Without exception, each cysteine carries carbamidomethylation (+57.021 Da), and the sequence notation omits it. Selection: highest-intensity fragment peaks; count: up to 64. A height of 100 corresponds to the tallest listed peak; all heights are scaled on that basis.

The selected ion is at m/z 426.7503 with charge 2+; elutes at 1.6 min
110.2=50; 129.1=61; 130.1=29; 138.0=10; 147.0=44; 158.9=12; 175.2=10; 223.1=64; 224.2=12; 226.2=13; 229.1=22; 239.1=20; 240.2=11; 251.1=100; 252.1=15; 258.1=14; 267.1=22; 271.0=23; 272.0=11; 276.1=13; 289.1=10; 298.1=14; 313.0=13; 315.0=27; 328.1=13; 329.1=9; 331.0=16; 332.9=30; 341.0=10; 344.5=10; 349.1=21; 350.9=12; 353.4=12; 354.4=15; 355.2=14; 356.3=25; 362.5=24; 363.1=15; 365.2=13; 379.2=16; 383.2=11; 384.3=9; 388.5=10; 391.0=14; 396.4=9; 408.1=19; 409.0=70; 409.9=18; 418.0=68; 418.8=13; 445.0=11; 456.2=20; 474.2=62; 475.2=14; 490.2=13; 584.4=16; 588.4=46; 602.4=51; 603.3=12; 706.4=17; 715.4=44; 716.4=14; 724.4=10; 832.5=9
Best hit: HLKPTEK (99%)
Modified residues: none
Calculated monoisotopic mass: 851.4865 Da
Precursor mass error: -0.5 ppm
Cleavages seen: 5 of 6
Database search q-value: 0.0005
Order not shown by the fragments: P4-T5
Fragment annotation: 251.1 is b2 | 418.0 is precursor-H2O++ | 223.1 is a2 | 474.2 is y4 | 129.1 is y1-H2O | 602.4 is y5 | 147.0 is y1 | 715.4 is y6 | 456.2 is y4-H2O | 706.4 is b6 | 379.2 is b3 | 584.4 is y5-H2O | 475.2 is y4 isotope | 716.4 is y6 isotope | 276.1 is y2 | 603.3 is y5 isotope

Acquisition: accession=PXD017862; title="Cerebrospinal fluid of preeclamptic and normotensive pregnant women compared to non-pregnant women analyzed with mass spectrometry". The sample was prepared from Homo sapiens. The study asks whether pregnancy-related proteins in cerebrospinal fluid are associated with preeclampsia. CSF collected at spinal anesthesia from preeclamptic women, normotensive pregnant women and non-pregnant women was compared by label-free proteomics. Recorded for this sample: material: cerebrospinal fluid; clinical group: non-pregnant. The proteins had been digested by trypsin. Fragment spectra were generated by HCD and measured on Orbitrap Fusion Lumos. Fragments were measured at unit resolution, so match them within 0.5 m/z.